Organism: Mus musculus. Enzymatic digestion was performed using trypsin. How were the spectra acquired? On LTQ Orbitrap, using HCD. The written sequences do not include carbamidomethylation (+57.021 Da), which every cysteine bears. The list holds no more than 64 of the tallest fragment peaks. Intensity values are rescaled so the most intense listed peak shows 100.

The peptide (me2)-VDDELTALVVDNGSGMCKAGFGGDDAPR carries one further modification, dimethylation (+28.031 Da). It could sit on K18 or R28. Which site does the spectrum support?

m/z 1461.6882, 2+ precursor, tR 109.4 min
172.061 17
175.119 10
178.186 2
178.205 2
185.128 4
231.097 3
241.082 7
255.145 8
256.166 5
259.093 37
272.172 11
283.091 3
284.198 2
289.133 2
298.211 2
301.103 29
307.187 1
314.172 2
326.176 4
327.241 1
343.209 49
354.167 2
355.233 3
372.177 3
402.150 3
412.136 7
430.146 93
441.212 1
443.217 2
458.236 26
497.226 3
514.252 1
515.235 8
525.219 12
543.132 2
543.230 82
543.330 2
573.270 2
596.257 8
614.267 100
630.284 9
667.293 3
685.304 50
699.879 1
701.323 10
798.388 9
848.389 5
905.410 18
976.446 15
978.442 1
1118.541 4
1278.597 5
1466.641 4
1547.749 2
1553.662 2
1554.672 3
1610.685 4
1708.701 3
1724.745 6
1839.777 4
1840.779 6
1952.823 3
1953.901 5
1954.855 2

K18 is the modified position, so the peptide reads (me2)-VDDELTALVVDNGSGMCK(me2)AGFGGDDAPR. When tested against y2+ at 272.172, y3+ at 343.209 and y4+ at 458.236, the placement at K18 holds and the placement at R28 does not.

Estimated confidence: 90%
Labelled peaks:
y1+ 175.119
y2-NH3+ 255.145
y2+ 272.172
ALV internal 284.198
VVD internal 314.172
y3+ 343.209
y4-NH3+ 441.212
y4+ 458.236
y5+ 573.270
y6+ 630.284
b6+ 701.323
y11+ 1118.541
y12+ 1278.597
y14+ 1466.641
y15+ 1553.662
y15+ iso1 1554.672
y16+ 1610.685
y17+ 1724.745
y18+ 1839.777
y18+ iso1 1840.779